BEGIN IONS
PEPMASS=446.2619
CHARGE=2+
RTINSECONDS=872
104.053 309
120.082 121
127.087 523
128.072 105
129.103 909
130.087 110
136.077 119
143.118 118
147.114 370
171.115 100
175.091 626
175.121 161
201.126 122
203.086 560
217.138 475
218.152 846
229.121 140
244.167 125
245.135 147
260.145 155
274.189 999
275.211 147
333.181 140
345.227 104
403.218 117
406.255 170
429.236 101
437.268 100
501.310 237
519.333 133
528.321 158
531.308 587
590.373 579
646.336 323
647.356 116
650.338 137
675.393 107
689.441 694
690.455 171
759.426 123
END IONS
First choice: AMVAIMKK
Probability: 0.99
PTMs: none
Chemical formula: C39H74N10O9S2
Error: +1.2 ppm
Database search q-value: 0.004
Observed mass: 890.509 Da
Matched peaks:
m/z 147.114: y1 +K
m/z 275.211: y2 +K
m/z 406.255: y3 +M
m/z 519.333: y4 +I
m/z 590.373: y5 +A
m/z 689.441: y6 +V
m/z 345.227: y6++
m/z 203.086: b2 +AM
m/z 129.103: y1-H2O
m/z 130.087: y1-NH3
m/z 175.091: a2
m/z 104.053: imm M

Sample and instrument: The sample: material: cells; genotype: wild type; treatment: electron donor: methanol; dose: 20 mM; medium: sulfate basal medium with cobalt and vitamin B12; time: mid-exponential phase. Protease for the digest: trypsin. Instrument: Orbitrap Exploris 480 (fragmentation by HCD).